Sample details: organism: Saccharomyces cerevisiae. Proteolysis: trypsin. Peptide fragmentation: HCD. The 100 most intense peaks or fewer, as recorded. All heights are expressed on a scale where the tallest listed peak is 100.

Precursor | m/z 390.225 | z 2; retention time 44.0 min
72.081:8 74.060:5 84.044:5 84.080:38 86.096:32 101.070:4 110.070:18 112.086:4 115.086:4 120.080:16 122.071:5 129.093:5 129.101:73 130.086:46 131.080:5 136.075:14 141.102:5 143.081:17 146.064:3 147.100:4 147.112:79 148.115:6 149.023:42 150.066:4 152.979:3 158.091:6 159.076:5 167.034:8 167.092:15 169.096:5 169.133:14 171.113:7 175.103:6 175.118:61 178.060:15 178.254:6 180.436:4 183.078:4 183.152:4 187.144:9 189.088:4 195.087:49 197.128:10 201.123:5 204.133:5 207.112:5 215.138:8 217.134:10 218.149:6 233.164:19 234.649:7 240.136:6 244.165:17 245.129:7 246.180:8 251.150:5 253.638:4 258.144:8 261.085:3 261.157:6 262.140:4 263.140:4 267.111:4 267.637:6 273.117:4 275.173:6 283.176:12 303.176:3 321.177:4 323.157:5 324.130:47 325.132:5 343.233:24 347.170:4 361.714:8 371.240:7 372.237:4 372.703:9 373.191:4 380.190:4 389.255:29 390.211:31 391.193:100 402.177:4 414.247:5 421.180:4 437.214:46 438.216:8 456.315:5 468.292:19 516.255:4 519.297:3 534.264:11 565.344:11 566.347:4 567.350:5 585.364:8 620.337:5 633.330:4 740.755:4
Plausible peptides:
1. GHELPVK	near certain, 99%
Modified residues: none
Measured neutral mass: 778.435 Da
Stretches of unproven order: none
Peak assignments: 147.112 y1, 246.180 y2, 343.233 y3, 456.315 y4, 585.364 y5, 361.714 y6(2+), 195.087 b2, 324.130 b3, 437.214 b4, 534.264 b5, 267.637 b5(2+), 633.330 b6, 129.101 y1-H2O, 130.086 y1-NH3, 567.350 y5-H2O, 516.255 b5-H2O, 167.092 a2, 380.190 int(HEL), 72.081 Imm-V, 84.044 Imm-E-H2O, 84.080 Imm-K-NH3, 86.096 Imm-L/I, 110.070 Imm-H, 148.115 y1 M+1, 325.132 b3 M+1, 438.216 b4 M+1